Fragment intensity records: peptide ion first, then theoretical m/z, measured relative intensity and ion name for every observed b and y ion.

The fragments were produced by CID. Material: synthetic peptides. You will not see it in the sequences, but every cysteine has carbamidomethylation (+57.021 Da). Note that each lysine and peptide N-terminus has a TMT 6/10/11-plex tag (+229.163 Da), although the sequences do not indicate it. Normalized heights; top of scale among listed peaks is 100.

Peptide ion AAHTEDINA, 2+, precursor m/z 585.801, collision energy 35
204.098   3 "y2+"
305.679   1 "b4++"
317.182   1 "y3+"
370.200   3 "b5++"
372.244   1 "b2+"
427.714   81 "b6++"
484.256   45 "b7++"
509.303   7 "b3+"
541.277   100 "b8++"
610.351   3 "b4+"
662.299   1 "y6+"
739.394   6 "b5+"
854.421   7 "b6+"
967.505   9 "b7+"

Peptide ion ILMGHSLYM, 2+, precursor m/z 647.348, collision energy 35
313.122   7 "y2+"
343.254   1 "b1+"
391.233   14 "b5++"
426.206   54 "y3+"
434.749   52 "b6++"
456.338   2 "b2+"
476.225   2 "y8++"
491.291   52 "b7++"
513.238   1 "y4+"
572.823   100 "b8++"
587.379   6 "b3+"
781.459   12 "b5+"
838.359   1 "y7+"
868.491   7 "b6+"
951.443   1 "y8+"
981.575   7 "b7+"

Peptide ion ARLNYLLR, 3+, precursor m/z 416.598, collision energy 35
175.119   28 "y1+"
229.158   10 "b2++"
282.679   2 "y4++"
285.700   1 "b3++"
288.203   39 "y2+"
301.207   8 "b1+"
342.721   11 "b4++"
396.242   1 "y6++"
401.287   31 "y3+"
424.253   22 "b5++"
474.293   2 "y7++"
480.795   98 "b6++"
537.337   100 "b7++"
564.350   23 "y4+"
570.393   1 "b3+"
678.393   8 "y5+"
791.477   4 "y6+"
847.499   3 "b5+"
960.583   8 "b6+"

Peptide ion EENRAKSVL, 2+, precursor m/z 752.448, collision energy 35
359.213   14 "b1+"
451.803   5 "y6++"
488.255   21 "b2+"
508.824   37 "y7++"
573.346   35 "y8++"
593.851   33 "b6++"
602.298   9 "b3+"
637.367   26 "b7++"
675.460   47 "y4+"
686.901   100 "b8++"
746.497   19 "y5+"
758.399   7 "b4+"
829.437   5 "b5+"
902.598   5 "y6+"
1016.641   23 "y7+"
1145.684   9 "y8+"

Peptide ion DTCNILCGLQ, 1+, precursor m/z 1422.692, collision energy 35
606.275   5 "b3+"
703.381   2 "y6+"
720.318   38 "b4+"
833.402   48 "b5+"
946.487   52 "b6+"
1078.502   15 "y9+"
1106.517   37 "b7+"
1163.539   55 "b8+"
1276.623   100 "b9+"